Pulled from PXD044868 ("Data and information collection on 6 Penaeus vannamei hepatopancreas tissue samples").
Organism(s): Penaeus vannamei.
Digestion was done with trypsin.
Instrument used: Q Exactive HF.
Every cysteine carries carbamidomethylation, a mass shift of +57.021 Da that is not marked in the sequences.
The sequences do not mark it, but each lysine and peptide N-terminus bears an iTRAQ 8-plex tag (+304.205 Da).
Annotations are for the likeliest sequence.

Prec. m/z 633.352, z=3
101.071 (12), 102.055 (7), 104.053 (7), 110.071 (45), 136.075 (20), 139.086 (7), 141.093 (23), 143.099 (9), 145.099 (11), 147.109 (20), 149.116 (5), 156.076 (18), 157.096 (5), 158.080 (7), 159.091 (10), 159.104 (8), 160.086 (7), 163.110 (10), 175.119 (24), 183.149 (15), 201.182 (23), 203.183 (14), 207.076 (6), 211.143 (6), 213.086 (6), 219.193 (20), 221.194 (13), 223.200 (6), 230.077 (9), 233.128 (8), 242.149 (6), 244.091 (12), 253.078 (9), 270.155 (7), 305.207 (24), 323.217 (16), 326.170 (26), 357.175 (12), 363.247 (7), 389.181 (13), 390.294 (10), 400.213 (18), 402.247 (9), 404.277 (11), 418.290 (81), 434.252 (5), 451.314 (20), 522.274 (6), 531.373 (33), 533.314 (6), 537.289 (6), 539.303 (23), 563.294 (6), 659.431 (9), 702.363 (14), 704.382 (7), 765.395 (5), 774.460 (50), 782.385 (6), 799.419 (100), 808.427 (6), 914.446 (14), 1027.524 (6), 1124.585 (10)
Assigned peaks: 175.119 = y1, 402.247 = y3, 539.303 = y4, 270.155 = y4++, 702.363 = y5, 799.419 = y6, 400.213 = y6++, 914.446 = y7, 1027.524 = y8, 1124.585 = y9, 418.290 = b1, 531.373 = b2, 659.431 = b3, 774.460 = b4, 522.274 = y4-NH3, 782.385 = y6-NH3, 390.294 = a1, 183.149 = internal-PL-CO, 211.143 = internal-PL, 213.086 = internal-DP, 242.149 = internal-IQ, 244.091 = internal-QD, 326.170 = internal-DPL, 357.175 = internal-IQD, 101.071 = immonium Q, 110.071 = immonium H, 136.075 = immonium Y
Call: IIQDPLDPYHNIR
Confidence: 99%
Elemental formula: C79[13C]7H136N23[15N]O24; Explained intensity: 59%; Backbone bonds with an ion: 11 of 12; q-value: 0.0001; Organism: Penaeus vannamei; Precursor neutral mass: 1897.034 Da; Stretches of unproven order: N11-I12